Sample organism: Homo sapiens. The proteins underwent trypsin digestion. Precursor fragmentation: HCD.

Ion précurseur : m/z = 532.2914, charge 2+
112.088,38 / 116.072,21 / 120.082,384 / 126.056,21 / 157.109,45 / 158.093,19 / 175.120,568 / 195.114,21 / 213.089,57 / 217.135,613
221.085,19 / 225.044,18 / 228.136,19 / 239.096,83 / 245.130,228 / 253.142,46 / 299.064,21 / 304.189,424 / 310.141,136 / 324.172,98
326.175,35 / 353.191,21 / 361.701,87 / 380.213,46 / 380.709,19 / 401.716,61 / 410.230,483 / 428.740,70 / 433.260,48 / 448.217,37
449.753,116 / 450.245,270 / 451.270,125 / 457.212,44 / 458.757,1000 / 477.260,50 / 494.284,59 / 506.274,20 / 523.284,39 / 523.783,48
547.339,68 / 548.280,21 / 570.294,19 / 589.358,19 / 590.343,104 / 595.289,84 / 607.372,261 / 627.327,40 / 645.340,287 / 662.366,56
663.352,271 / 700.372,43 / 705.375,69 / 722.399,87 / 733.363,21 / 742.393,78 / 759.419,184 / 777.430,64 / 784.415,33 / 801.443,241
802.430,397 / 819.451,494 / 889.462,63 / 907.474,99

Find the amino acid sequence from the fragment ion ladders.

Given a precursor m/z of 532.2914 and a charge of 2+, the neutral mass equals 1062.568 Da.

y ions, from the C-terminus, starting at water plus a proton (19.018):
y1 175.120: +156.102 = R
y3 494.284: +319.164 = possibly R + Y (order not shown)
y4 607.372: +113.088 = L/I
y5 722.399: +115.027 = D
y6 819.451: +97.052 = P
End of the y ladder to MH+: 244.12 = possibly F + P, or L/I + M (order not shown)

Take a proton (1.007) as the start and read the b series from the N-terminus:
b2 245.130: +244.123 = possibly F + P, or L/I + M (order not shown)
b4 457.212: +212.082 = possibly D + P (order not shown)
b5 570.294: +113.082 = L/I
b6 733.363: +163.069 = Y
b7 889.462: +156.099 = R
Gap from the last b ion to MH+ - H2O: 156.10 = R

Putting the steps together: (244.123 Da)PDLYRR. This is not a full sequence. Leu and Ile weigh the same, so both are written L.

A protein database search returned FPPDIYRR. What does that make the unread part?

Gap 244.123 -> FP (244.121)
Total: 1062.561 Da calculated, 1062.568 Da from the precursor.

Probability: 0.99
Annotation: immonium R-17 = 112.088, immonium F = 120.082, y1-18 = 157.109, y1-17 = 158.093, y1 = 175.120, int PP = 195.114, int PD = 213.089, a2 = 217.135, b2 = 245.130, y4(2+) = 304.189, int PPD = 310.141, b3-18 = 324.172, int PDI = 326.175, y5-17(2+) = 353.191, y5(2+) = 361.701, y6-17(2+) = 401.716, y6(2+) = 410.230, int IYR = 433.260, y7-18(2+) = 449.753, y7-17(2+) = 450.245, b4 = 457.212, y7(2+) = 458.757, y3-17 = 477.260, y3 = 494.284, precursor-18(2+) = 523.284, precursor-17(2+) = 523.783, b5 = 570.294, y4-18 = 589.358, y4-17 = 590.343, y4 = 607.372, int PDIYR = 645.340, y5-17 = 705.375, y5 = 722.399, b6 = 733.363, int PPDIYR = 742.393, y6-18 = 801.443, y6-17 = 802.430, y6 = 819.451, b7 = 889.462